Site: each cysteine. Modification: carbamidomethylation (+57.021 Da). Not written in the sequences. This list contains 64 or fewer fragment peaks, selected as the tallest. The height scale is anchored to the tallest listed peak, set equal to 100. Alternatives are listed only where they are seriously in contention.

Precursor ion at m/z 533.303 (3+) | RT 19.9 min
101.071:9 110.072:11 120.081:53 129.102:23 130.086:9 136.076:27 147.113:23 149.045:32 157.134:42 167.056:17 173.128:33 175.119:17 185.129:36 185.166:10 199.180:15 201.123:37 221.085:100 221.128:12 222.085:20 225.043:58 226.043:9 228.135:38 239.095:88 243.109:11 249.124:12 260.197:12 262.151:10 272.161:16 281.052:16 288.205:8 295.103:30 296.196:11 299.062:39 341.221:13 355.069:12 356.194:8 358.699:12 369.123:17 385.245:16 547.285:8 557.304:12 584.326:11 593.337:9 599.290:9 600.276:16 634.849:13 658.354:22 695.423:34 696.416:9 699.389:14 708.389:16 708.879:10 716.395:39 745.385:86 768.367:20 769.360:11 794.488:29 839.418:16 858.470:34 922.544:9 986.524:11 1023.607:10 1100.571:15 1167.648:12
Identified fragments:
- immonium Q, 101.071
- immonium H, 110.072
- y1-H2O, 129.102
- y1-NH3, 130.086
- y1, 147.113
- a2, 173.128
- b2, 201.123
- int(SLA), 272.161
- b3-H2O, 296.196
- int(LNQ), 356.194
- b4, 385.245
- y5, 557.304
- y6, 658.354
- y13++, 699.389
- y7, 745.385
- y8, 858.470
- b9-H2O, 922.544
- y9, 986.524
- y10, 1100.571
Candidate: LSLALNQLSTSSHVK
Estimated probability: 99%
Chemical formula: C69H120N20O23; Monoisotopic mass: 1596.8835 Da; Explained intensity: 28%; Cleavages seen: 9 of 14; Source protein: Glutamyl-tRNA reductase (hemA, Q9KQ24); Measured neutral mass: 1596.887 Da

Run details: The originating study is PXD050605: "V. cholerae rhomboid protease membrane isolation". Origin (species): Vibrio cholerae O1 biovar El Tor str. N16961. The sample: strain: N16961; material: membrane fraction; fraction: gel band 10. The proteins were cleaved with trypsin. The data come from Orbitrap Fusion Lumos.